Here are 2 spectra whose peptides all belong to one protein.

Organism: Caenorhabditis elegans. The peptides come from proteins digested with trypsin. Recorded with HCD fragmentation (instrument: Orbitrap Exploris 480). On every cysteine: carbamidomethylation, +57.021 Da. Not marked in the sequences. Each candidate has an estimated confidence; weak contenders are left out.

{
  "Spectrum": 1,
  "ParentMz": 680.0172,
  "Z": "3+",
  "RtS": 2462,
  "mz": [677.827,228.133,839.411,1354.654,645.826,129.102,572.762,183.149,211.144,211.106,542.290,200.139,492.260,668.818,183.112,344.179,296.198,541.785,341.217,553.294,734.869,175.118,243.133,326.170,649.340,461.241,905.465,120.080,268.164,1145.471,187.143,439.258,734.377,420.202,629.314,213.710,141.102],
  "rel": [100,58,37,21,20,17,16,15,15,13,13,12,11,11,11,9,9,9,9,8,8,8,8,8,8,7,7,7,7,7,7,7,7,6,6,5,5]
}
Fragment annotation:
y13 2+	677.827
b2	228.133
y8	839.411
y13	1354.654
y13-CH4SO 2+	645.826
y11 2+	572.762
int. IP-CO	183.149
int. IP	211.144
b2-NH3	211.106
a2	200.139
y13-H2O 2+	668.818
int. LET	344.179
b3	341.217
b5-H2O	553.294
y1	175.118
int. LE	243.133
int. LET-H2O	326.170
y4	461.241
int. PLG	268.164
y14 2+	734.377
y8 2+	420.202
y12 2+	629.314
Proposed sequence: LNLETIPLGM[Oxidation]TPSGHTNAR, probability 0.99

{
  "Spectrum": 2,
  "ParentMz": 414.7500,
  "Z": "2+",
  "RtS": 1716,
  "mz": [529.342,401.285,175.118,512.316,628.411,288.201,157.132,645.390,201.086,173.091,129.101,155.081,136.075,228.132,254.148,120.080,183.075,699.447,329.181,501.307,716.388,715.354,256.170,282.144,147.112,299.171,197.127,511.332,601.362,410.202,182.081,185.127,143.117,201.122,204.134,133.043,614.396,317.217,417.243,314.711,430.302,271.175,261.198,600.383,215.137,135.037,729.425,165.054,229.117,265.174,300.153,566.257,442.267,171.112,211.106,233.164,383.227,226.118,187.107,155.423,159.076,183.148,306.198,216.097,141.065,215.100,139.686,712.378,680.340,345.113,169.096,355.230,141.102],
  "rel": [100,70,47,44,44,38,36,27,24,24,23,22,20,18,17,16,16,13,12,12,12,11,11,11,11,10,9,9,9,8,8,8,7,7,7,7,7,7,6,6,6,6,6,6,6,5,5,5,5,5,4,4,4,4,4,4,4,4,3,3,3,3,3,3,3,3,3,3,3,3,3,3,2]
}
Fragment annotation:
y4	529.342
y3	401.285
y1	175.118
y4-NH3	512.316
y5	628.411
y2	288.201
b2	201.086
a2	173.091
int. VQ	228.132
b2-H2O	183.075
y6	699.447
b3-H2O	282.144
int. AVQ	299.171
y4-H2O	511.332
b4-H2O	410.202
int. AV-CO	143.117
y5 2+	314.711
y2-NH3	271.175
y4 2+	265.174
b3	300.153
int. AV	171.112
y5-NH3 2+	306.198
int. QLL	355.230
Proposed sequence: EAVQLLR, probability 0.99

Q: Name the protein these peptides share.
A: DiSHevelled related (dsh-2, Q18239).

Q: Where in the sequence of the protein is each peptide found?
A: LNLETIPLGMTPSGHTNAR (365-383), EAVQLLR (426-432).

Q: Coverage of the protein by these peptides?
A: 3% of the sequence (26 out of 759 residues).